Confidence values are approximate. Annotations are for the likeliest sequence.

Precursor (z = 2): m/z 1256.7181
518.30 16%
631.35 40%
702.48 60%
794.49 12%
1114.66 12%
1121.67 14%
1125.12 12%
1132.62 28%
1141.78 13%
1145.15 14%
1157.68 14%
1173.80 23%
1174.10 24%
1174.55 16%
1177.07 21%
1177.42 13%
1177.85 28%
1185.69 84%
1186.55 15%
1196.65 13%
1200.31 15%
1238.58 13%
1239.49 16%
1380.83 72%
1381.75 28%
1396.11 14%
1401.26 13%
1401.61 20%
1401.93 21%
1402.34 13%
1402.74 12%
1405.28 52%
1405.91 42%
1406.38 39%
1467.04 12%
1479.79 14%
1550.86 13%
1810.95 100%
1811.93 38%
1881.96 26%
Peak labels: 518.30: b2 | 631.35: b3 | 702.48: b4 | 1114.66: b8-H2O | 1132.62: b8 | 1196.65: y10 | 1380.83: y12 | 1381.75: y12 13C | 1479.79: y13 | 1550.86: y14 | 1810.95: y16 | 1811.93: y16 13C | 1881.96: y17
Top hit: [+304.2071]-NVLAPYAVPSELVLVEEIPR 90%
Chemical formula: C110[13C]7H191N25[15N]2O33; Theoretical neutral mass: 2511.4273 Da; Source protein: Malonate--CoA ligase ACSF3, mitochondrial (ACSF3, Q4G176); Protein positions: 539-558; Measured neutral mass: 2511.422 Da

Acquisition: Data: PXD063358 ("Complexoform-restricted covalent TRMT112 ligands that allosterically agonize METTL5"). The sample was sourced from Homo sapiens. Recorded for this sample: strain: Ramos; material: cells; extract: streptavidin enrichment of probe-labelled proteins (protein-directed ABPP); method: TMT multiplex, MS3, Orbitrap; multiplexed conditions: DMSO or competitors FWG-1A, FWG-1B, FWG-2A, FWG-2B (50 µM, 3 h) followed by alkyne probes FWG-3A, FWG-3B, FWG-4A, FWG-4B (10 µM, 1 h); fraction: 07. enzyme=trypsin. Fragmentation: CID. Fragment m/z values are accurate only to about 0.5.